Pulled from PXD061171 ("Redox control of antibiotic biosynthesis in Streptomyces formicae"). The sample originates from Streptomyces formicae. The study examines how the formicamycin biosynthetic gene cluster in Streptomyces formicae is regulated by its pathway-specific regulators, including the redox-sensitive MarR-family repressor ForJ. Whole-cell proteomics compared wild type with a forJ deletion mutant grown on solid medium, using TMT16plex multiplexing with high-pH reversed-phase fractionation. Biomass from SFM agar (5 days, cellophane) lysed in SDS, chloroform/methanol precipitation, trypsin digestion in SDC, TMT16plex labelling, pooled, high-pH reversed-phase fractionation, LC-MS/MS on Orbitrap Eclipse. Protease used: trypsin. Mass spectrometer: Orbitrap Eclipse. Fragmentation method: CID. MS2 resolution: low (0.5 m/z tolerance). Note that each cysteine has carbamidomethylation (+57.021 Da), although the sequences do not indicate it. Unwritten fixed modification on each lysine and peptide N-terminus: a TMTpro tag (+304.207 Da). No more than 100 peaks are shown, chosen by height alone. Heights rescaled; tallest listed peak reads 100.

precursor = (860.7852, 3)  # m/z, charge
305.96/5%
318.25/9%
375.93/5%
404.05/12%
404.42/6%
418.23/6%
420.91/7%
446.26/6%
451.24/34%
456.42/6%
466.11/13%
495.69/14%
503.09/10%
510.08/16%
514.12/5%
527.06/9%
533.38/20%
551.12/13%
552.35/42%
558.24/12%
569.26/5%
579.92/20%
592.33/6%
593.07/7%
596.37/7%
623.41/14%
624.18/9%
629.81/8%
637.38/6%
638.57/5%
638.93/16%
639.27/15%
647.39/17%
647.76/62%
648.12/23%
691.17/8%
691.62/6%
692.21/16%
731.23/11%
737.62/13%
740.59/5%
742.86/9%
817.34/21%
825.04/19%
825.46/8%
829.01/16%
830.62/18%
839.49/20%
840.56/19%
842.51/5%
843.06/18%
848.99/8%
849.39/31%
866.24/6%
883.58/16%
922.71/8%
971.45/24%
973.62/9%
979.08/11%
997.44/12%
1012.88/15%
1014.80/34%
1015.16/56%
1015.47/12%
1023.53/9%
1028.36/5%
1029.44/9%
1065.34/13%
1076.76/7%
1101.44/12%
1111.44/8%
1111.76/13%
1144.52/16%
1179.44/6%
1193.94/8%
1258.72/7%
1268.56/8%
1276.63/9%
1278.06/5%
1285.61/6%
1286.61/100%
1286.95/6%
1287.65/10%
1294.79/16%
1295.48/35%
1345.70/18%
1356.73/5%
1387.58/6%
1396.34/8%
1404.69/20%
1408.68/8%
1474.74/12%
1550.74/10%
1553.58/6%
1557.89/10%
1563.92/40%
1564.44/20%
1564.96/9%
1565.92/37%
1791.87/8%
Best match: VEPLDDQGQPSSGQTNATK (0.99)
Modified residues: only the fixed ones
Calculated monoisotopic mass: 2579.3324 Da
Precursor error: +0.5 ppm
Share of listed intensity explained: 32%
Bonds covered: 11 of 18
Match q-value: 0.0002
Observed mass: 2579.334 Da
Order not shown by the fragments: P3-D6, G8-Q9, G13-T15
Labelled peaks:
y1	451.24
y2	552.35
y3	623.41
y4	737.62
y7	1023.53
y10	1294.79
y10^2	647.76
y12^2	740.59
b1	404.42
b2	533.38
b6	973.62
b7	1101.44
b9	1286.61
b10^2	692.21
b12	1557.89
b15^2	922.71
b17^2	1015.16
b18^2	1065.34
y10-H2O^2	638.93
b9-H2O	1268.56